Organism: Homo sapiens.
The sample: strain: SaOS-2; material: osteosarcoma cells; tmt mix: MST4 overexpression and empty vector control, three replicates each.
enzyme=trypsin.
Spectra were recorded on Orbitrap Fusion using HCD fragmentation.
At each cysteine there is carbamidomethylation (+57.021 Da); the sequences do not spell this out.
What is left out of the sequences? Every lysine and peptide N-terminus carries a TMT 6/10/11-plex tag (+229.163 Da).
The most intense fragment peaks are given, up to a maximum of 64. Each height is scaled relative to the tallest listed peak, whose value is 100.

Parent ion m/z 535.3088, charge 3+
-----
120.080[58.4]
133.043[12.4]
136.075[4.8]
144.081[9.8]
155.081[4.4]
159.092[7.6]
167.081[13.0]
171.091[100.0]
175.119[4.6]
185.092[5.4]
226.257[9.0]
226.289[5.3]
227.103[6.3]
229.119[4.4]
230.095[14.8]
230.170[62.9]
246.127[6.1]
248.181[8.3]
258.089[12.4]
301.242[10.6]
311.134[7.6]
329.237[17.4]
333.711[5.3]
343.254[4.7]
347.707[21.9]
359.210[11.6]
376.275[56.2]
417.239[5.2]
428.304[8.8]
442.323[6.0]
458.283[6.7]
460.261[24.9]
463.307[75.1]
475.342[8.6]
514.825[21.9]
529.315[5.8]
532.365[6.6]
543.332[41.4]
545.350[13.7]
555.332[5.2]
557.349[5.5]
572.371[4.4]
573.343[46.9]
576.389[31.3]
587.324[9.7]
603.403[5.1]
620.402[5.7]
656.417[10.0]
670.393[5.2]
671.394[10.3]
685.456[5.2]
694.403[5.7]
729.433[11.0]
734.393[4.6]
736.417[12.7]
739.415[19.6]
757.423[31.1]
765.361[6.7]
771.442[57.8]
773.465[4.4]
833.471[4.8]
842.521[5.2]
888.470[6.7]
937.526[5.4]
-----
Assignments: 376.275 (y1 +K), 463.307 (y2 +S), 576.389 (y3 +L), 736.417 (y4 +C), 833.471 (y5 +P), 417.239 (y5++), 329.237 (b1 +V), 428.304 (b2 +V), 543.332 (b3 +D), 656.417 (b4 +L), 771.442 (b5 +D), 301.242 (a1), 133.043 (imm(C(cam))), 230.170 (tag ion)
Best hit: VVDLDPCLSK
Estimated probability: 0.99
Modifications: only the fixed ones | Formula: C65[13C]8H124N14[15N]2O21S | Calculated monoisotopic mass: 1602.9057 Da | Precursor mass error: -0.7 ppm | Intensity explained: 39% | Source protein: Protocadherin Fat 1 (FAT1, Q14517) | Taxon: Homo sapiens | Precursor neutral mass: 1602.905 Da